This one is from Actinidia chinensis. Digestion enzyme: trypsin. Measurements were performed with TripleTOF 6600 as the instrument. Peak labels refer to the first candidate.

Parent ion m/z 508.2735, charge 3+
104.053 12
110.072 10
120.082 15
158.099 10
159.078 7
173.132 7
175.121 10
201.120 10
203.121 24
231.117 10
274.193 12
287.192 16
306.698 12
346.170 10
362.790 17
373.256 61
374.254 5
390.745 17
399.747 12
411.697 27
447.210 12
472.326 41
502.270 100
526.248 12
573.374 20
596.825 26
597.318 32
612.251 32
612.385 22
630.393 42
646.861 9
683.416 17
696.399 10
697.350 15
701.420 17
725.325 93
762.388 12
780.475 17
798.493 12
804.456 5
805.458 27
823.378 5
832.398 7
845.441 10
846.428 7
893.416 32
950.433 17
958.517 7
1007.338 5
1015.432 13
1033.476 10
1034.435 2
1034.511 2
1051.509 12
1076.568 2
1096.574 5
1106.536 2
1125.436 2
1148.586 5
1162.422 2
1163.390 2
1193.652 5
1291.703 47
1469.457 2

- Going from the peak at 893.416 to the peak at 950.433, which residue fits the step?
  The peaks are 57.017 apart, matching glycine (G) with residue mass 57.021.

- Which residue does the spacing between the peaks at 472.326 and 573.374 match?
  Subtraction gives 101.048, which matches the residue mass of threonine (T) (101.048).

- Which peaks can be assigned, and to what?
  104.053,Imm-M
110.072,Imm-H
159.078,GT internal
175.121,y1
287.192,y5²⁺
306.698,y6-H2O²⁺
373.256,y3
390.745,y8-H2O²⁺
399.747,y8²⁺
411.697,b7²⁺
447.210,b8²⁺
472.326,y4
502.270,prec-H2O³⁺
526.248,b10²⁺
573.374,y5
612.251,b5
612.385,y6-H2O
630.393,y6
683.416,y7-H2O
696.399,y13²⁺
701.420,y7
725.325,b6
780.475,y8-H2O
798.493,y8
893.416,b8
950.433,b9
1033.476,b10-H2O
1051.509,b10

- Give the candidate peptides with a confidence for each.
    MDLHDLPAGTVVVR, probability 99%

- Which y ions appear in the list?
  y1, y3, y4, y5, y6, y7, y8 and y13.

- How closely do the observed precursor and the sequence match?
  Theoretical m/z = 508.2731, thus error = +0.9 ppm.